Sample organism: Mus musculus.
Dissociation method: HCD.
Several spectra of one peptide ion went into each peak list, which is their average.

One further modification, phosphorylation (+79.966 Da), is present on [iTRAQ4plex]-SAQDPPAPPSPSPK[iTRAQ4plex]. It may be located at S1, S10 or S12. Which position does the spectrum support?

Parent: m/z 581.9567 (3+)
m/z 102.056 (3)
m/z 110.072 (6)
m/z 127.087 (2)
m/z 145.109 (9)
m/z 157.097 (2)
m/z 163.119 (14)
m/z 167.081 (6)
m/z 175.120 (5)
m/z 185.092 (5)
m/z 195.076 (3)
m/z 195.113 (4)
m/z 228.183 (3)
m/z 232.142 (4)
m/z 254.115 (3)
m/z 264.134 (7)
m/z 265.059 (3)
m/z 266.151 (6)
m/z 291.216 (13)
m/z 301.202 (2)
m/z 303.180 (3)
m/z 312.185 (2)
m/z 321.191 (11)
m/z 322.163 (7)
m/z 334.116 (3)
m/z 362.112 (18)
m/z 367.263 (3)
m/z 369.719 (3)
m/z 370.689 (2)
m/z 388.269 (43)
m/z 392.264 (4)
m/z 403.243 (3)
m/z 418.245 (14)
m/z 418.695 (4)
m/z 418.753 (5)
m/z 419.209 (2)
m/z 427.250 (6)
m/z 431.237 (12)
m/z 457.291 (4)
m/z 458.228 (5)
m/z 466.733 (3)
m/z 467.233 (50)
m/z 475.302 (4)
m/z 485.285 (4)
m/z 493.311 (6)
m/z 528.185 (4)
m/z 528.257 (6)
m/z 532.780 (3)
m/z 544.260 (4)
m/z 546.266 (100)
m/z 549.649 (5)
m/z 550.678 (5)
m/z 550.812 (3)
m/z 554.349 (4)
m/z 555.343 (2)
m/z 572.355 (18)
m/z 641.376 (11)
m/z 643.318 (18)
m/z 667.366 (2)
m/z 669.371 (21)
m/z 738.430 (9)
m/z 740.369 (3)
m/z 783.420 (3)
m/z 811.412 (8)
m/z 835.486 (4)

The observation of y3 at 475.302 and y4 at 572.355 is consistent with S10 and inconsistent with S12. The evidence from y7++ at 467.233, b4 at 546.266 and b5 at 643.318 fits S10 and not S1. The answer is S10, corresponding to [iTRAQ4plex]-SAQDPPAPPS[Phospho]PSPK[iTRAQ4plex].

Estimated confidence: confident
Peak identities:
| m/z | ion |
|---|---|
| 546.27 | b4 |
| 467.23 | y7++ |
| 388.27 | y2 |
| 572.36 | y4 |
| 643.32 | b5 |
| 362.11 | internal-PPS[Phospho] |
| 418.25 | y7-H3PO4++ |
| 291.22 | y1 |
| 431.24 | b3 |
| 321.19 | y5-H3PO4++ |
| 641.38 | y5-H3PO4 |
| 145.11 | intact tag |
| 738.43 | y6-H3PO4 |
| 811.41 | b7 |
| 528.26 | b4-H2O |
| 266.15 | internal-PPA |
| 167.08 | internal-PS-H2O |
| 418.75 | y7-H3PO4++ isotope |
| 458.23 | y7-H2O++ |
| 185.09 | internal-PS |
| 195.11 | internal-PP |
| 475.30 | y3 |
| 457.29 | y3-H2O |
| 232.14 | b1 |
| 835.49 | y7-H3PO4 |
| 554.35 | y4-H2O |
| 403.24 | a3 |
| 265.06 | internal-PS[Phospho] |
| 369.72 | y6-H3PO4++ |
| 740.37 | b6 |
| 303.18 | b2 |
| 783.42 | a7 |
| 550.81 | y10-H3PO4++ |
| 157.10 | internal-PS-CO |
| 555.34 | y4-H2O isotope |